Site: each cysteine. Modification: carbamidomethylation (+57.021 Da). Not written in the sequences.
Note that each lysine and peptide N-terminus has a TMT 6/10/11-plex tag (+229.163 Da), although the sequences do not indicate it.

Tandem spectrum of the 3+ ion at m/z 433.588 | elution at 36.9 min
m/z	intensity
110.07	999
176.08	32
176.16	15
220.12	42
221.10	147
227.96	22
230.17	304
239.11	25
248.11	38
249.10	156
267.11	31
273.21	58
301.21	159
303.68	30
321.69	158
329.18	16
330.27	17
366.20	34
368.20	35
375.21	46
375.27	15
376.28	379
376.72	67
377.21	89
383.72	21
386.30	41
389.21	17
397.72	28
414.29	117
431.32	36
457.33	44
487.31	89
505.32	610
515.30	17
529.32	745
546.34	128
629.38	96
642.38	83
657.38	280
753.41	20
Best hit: ALDQHEK
Certainty: 0.60
Lower-ranked matches: AIDQHEK 0.40
Fragment ions for the leading candidate:
* 376.28 = y1 +K
* 505.32 = y2 +E
* 642.38 = y3 +H
* 321.69 = y3(2+)
* 301.21 = b1 +A
* 414.29 = b2 +L
* 529.32 = b3 +D
* 657.38 = b4 +Q
* 397.72 = b5(2+) +H
* 487.31 = y2-H2O
* 753.41 = y4-NH3
* 376.72 = y4-H2O(2+)
* 377.21 = y4-NH3(2+)
* 389.21 = b5-NH3(2+)
* 273.21 = a1
* 386.30 = a2
* 629.38 = a4
* 239.11 = int HE-CO
* 249.10 = int HE-H2O
* 267.11 = int HE
* 110.07 = imm. H
* 230.17 = tag ion

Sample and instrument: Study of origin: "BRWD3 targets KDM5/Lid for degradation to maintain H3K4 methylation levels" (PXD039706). The sample is from Drosophila melanogaster. The protein sample was treated with trypsin for digestion. Fragmentation was carried out by HCD, with Orbitrap Fusion as the instrument.